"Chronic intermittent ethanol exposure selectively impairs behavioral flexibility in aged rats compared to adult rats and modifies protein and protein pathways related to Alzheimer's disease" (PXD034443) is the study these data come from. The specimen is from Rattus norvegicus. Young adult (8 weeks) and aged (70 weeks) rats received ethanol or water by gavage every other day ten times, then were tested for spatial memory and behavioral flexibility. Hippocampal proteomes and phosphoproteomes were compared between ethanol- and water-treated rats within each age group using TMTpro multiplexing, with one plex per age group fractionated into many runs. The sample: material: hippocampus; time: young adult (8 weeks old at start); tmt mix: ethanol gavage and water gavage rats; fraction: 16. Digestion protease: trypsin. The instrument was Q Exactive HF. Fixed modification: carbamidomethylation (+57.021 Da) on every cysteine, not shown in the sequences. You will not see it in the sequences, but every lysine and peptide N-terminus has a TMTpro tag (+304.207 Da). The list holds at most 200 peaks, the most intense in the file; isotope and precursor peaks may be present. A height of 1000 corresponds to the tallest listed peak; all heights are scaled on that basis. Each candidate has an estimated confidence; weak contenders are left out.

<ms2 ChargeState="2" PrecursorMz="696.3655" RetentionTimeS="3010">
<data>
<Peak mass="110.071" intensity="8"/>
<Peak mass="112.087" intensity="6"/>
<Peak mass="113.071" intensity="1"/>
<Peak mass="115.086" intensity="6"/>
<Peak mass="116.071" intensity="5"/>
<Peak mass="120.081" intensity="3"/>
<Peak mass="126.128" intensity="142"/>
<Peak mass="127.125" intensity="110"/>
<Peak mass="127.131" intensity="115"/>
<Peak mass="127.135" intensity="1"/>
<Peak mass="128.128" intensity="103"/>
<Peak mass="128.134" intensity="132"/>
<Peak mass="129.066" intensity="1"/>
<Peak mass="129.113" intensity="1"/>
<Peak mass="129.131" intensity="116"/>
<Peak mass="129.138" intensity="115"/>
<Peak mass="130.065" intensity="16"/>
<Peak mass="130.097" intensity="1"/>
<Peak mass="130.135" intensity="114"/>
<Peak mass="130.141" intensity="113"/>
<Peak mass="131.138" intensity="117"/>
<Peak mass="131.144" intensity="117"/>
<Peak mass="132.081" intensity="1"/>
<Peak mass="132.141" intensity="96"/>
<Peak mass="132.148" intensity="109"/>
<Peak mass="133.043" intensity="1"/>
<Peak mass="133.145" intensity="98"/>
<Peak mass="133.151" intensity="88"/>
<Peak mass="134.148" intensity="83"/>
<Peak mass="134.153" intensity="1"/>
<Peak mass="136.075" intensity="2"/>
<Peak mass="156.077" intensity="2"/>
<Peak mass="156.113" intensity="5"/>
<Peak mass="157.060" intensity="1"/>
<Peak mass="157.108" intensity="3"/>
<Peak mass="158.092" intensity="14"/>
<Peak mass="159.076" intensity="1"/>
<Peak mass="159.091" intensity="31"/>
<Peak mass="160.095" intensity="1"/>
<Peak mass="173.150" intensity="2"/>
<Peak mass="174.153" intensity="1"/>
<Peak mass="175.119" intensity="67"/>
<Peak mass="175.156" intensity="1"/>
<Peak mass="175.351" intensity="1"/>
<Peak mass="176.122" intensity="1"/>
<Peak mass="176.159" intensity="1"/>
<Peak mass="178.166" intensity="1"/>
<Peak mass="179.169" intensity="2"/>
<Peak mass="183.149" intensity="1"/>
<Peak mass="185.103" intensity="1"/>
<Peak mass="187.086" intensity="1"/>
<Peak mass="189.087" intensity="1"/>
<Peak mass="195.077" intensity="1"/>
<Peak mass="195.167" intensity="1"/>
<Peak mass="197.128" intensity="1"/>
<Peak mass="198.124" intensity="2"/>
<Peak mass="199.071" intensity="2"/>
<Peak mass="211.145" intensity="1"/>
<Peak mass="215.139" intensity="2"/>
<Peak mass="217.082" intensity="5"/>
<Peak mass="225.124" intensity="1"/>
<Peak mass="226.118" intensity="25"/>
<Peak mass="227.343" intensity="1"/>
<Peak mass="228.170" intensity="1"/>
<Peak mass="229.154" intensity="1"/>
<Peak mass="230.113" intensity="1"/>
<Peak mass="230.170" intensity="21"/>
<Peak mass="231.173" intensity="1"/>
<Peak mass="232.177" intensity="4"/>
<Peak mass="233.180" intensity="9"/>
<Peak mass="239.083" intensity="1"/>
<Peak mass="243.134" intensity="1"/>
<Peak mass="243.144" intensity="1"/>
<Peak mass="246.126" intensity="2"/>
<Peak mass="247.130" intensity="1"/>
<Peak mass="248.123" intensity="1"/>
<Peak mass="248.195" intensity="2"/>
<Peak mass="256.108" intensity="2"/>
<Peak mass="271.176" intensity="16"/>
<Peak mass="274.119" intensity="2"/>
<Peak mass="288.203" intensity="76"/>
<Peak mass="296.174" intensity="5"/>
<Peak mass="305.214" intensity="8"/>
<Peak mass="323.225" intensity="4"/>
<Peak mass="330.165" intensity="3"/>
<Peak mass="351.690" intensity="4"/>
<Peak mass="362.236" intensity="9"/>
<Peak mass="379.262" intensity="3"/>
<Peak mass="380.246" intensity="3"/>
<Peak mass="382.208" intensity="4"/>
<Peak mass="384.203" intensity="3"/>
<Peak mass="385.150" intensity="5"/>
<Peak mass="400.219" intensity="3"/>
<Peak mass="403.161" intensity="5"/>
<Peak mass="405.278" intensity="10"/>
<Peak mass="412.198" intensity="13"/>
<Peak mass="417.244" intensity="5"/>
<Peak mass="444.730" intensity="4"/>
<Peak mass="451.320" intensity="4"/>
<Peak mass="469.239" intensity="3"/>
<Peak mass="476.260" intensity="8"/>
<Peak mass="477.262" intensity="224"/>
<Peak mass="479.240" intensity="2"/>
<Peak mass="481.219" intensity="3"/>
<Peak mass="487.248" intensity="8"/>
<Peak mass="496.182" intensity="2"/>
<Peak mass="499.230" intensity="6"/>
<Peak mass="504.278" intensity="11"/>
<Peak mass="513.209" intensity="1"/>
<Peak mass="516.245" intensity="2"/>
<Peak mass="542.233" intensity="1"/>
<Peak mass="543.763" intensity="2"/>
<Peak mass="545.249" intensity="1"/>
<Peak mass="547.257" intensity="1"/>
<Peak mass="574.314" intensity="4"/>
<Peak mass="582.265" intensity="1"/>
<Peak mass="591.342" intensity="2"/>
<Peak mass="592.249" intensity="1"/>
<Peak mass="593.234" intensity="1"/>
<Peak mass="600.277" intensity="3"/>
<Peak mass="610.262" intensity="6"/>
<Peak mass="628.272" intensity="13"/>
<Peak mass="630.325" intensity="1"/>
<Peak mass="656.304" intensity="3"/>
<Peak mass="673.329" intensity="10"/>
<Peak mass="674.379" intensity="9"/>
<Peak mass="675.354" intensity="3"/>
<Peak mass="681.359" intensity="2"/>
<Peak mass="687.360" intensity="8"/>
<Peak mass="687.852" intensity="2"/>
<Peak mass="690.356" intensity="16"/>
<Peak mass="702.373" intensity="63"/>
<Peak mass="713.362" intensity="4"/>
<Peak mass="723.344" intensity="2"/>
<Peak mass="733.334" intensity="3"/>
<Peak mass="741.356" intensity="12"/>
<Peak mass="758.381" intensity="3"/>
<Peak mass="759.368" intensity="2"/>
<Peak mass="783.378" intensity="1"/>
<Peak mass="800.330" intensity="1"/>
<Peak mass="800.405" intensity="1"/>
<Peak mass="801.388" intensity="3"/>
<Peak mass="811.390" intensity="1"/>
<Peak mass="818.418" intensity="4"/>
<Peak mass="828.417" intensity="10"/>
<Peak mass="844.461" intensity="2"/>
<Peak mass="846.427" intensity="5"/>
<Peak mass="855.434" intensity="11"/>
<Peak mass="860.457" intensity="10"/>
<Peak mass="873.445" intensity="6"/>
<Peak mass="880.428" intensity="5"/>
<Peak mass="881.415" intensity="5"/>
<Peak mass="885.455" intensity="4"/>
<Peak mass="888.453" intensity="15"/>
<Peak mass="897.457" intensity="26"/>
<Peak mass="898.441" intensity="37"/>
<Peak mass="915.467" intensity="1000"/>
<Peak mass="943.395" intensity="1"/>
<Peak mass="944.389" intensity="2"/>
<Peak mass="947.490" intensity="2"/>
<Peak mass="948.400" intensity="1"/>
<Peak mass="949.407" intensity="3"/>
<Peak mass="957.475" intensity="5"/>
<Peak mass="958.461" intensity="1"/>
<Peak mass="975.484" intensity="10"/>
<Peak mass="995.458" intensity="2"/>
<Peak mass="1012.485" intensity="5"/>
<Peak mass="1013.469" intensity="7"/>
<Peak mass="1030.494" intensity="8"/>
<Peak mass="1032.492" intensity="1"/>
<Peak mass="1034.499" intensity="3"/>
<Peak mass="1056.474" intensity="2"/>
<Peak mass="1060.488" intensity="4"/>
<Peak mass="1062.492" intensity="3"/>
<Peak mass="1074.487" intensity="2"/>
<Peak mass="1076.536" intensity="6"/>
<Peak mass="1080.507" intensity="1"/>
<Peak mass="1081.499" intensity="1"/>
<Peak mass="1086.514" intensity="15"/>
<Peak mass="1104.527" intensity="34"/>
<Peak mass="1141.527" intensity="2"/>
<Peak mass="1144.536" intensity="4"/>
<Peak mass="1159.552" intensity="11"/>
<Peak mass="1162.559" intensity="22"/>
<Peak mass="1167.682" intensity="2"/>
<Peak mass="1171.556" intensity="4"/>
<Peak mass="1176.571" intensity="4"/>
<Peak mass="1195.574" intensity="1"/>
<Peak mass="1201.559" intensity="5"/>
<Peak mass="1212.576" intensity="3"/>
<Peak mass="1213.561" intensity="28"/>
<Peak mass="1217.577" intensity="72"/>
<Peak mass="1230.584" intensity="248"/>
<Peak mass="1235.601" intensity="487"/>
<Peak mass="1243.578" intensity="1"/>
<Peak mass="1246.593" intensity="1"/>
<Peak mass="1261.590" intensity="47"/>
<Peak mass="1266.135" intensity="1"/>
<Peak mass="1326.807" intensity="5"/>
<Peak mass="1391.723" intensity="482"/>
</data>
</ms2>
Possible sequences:
1) GDPQWSELR (prob. 0.99)
Elemental formula: C55[13C]7H95N15[15N]2O19; Calculated mass: 1390.7166 Da; Share of listed intensity explained: 77%; Cleavages seen: 8 of 8; Organism: Rattus norvegicus; Neutral mass: 1390.716 Da; Order taken from the database: none
What each peak is:
imm R-NH3: 112.09
reporter: 126.13
reporter: 127.13
reporter: 127.13
reporter: 127.14
reporter: 128.13
reporter: 128.13
imm R: 129.11
reporter: 129.13
reporter: 129.14
reporter: 130.14
reporter: 130.14
reporter: 131.14
reporter: 131.14
reporter: 132.14
reporter: 132.15
reporter: 133.15
reporter: 133.15
reporter: 134.15
reporter: 134.15
y1-H2O: 157.11
y1-NH3: 158.09
imm W: 159.09
imm W M+1: 160.10
y1: 175.12
y1 M+1: 176.12
internal SE-CO: 189.09
internal PQ-CO: 198.12
internal SE-H2O: 199.07
internal EL-CO: 215.14
internal SE: 217.08
internal EL-H2O: 225.12
internal PQ: 226.12
internal EL: 243.13
internal WS-H2O: 256.11
y2-NH3: 271.18
internal WS: 274.12
y2: 288.20
tag ion: 305.21
internal SEL: 330.17
b1: 362.24
internal WSE-H2O: 385.15
y3-NH3: 400.22
internal WSE: 403.16
internal PQW: 412.20
y3: 417.24
b2: 477.26
y4-NH3: 487.25
internal PQWS: 499.23
y4: 504.28
internal WSEL: 516.25
b3: 574.31
internal PQWSE: 628.27
y5-NH3: 673.33
a4: 674.38
parent-H2O++: 687.36
parent-NH3++: 687.85
y5: 690.36
b4: 702.37
internal PQWSEL: 741.36
y6-H2O: 800.41
y6-NH3: 801.39
y6: 818.42
a5: 860.46
b5: 888.45
y7-H2O: 897.46
y7-NH3: 898.44
y7: 915.47
a6: 947.49
b6-H2O: 957.48
b6-NH3: 958.46
b6: 975.48
y8-H2O: 1012.49
y8-NH3: 1013.47
y8: 1030.49
a7: 1076.54
b7-H2O: 1086.51
b7: 1104.53
parent: 1391.72